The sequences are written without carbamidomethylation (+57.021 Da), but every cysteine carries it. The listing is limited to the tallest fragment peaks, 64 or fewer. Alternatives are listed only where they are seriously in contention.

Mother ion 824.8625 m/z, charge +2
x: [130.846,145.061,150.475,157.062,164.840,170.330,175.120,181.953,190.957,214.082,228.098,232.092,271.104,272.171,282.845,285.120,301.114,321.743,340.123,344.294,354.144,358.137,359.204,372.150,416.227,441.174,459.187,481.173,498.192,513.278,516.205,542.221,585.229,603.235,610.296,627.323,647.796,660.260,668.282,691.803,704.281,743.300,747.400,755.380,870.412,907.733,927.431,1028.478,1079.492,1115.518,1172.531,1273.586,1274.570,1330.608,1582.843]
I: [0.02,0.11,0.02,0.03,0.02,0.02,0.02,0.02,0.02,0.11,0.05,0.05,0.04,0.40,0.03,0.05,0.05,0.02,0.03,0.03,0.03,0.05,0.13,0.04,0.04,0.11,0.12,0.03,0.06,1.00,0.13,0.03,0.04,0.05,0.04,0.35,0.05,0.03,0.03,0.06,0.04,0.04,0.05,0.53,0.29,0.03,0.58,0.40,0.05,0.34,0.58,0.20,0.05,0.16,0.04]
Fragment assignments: 175.120 is y1, 272.171 is y2, 359.204 is y3, 416.227 is y4, 513.278 is y5, 627.323 is y6, 755.380 is y7, 870.412 is y8, 927.431 is y9, 1028.478 is y10, 1115.518 is y11, 1172.531 is y12, 1273.586 is y13, 1330.608 is y14, 145.061 is b2, 232.092 is b3, 610.296 is y6-NH3, 214.082 is b3-H2O, 301.114 is b4-H2O, 358.137 is b5-H2O, 459.187 is b6-H2O, 516.205 is b7-H2O, 603.235 is b8-H2O, 704.281 is b9-H2O
Hits:
- SGSSGTGSTGN(+0.98)QNPGSPR, strong, 95%
- SGSSGTGSTGNQ(+0.98)NPGSPR, very weak, 5%
These differ only in where the modification sits.
Modified residues: deamidation on N11
Intensity explained: 83%
Backbone bonds with an ion: 16 of 17
Species: Homo sapiens
Residues the ladder does not order: S1-G2

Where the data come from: Species of origin: Homo sapiens. Label-free proteomics compared omental adipose tissue from individuals with gestational diabetes mellitus and individuals with normal glucose tolerance to find proteins linked to insulin resistance. Six patients per group were analysed, and follow-up knockdown work used 3T3-L1 adipocytes. The sample: material: omental adipose tissue; method: label-free, Q Exactive. The peptide ions were fragmented by HCD.